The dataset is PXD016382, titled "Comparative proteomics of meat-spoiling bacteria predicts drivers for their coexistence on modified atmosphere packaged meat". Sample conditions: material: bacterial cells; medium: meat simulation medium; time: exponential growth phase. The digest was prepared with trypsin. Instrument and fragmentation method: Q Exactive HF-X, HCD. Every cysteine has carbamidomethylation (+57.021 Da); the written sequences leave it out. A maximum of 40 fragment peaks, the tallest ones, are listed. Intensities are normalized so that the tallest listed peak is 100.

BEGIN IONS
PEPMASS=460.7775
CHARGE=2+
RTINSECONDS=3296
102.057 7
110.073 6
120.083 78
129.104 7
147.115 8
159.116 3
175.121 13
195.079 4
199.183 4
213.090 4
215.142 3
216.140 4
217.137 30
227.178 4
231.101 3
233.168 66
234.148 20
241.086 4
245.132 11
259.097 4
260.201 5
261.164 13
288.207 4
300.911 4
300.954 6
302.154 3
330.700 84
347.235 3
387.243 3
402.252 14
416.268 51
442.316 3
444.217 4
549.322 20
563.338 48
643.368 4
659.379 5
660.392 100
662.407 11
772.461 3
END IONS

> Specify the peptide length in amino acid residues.
Its length is 8 residues.

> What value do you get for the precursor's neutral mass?
919.540 Da. Working: subtract the proton mass 1.00728 from the m/z, then multiply by 2.

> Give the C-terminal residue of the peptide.
R = arginine.

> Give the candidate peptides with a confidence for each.
1. FLPFGIAR [99%]

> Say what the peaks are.
y1 175.12 | y4 416.27 | y5 563.34 | y6 660.39 | y6(2+) 330.70 | y7(2+) 387.24 | b2 261.16 | y6-NH3 643.37 | a2 233.17 | internal PF-CO 217.14 | internal PF 245.13 | internal PFG 302.15 | F immonium 120.08

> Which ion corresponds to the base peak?
m/z: 660.392 | Ion: y6 | Description: the last 6 residues (PFGIAR), charge 1+

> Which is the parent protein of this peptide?
CDP-glycerol--glycerophosphate glycerophosphotransferase (CNY62_01040, A0A1D2LZD3, Brochothrix thermosphacta), residues 177 to 184; number of other genes with the same peptide: 1.